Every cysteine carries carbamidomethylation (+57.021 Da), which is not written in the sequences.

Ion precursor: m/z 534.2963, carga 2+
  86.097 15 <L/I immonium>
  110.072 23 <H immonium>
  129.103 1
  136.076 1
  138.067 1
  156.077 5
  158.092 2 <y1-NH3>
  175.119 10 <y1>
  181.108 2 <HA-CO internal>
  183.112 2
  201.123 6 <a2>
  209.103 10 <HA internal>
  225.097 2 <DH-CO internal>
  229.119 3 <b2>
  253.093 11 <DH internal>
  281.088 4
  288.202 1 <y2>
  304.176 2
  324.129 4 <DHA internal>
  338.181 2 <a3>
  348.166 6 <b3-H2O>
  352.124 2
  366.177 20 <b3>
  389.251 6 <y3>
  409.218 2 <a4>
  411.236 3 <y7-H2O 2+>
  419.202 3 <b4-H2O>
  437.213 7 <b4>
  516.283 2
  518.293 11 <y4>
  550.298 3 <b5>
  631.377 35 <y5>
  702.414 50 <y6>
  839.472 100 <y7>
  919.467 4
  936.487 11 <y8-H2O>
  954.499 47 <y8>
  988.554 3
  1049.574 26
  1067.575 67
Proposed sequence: IDHALETIR 99%
Calculated monoisotopic mass: 1066.5771 Da; Explained intensity: 76%; Cleavages seen: 8 of 8; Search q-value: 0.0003; Precursor neutral mass: 1066.578 Da; Residues the ladder does not order: none

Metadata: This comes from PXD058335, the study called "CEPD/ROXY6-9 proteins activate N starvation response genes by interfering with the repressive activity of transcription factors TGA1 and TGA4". Material from Arabidopsis thaliana was analysed. Conditions of this sample: strain: Col-0; material: root; treatment: biotin 150 µM, 1 h; extract: streptavidin pull-down of biotinylated proteins. Proteolysis: trypsin. The instrument in this experiment was Q Exactive HF. Processing: isotope clusters collapsed and converted to charge 1; other peaks left as measured.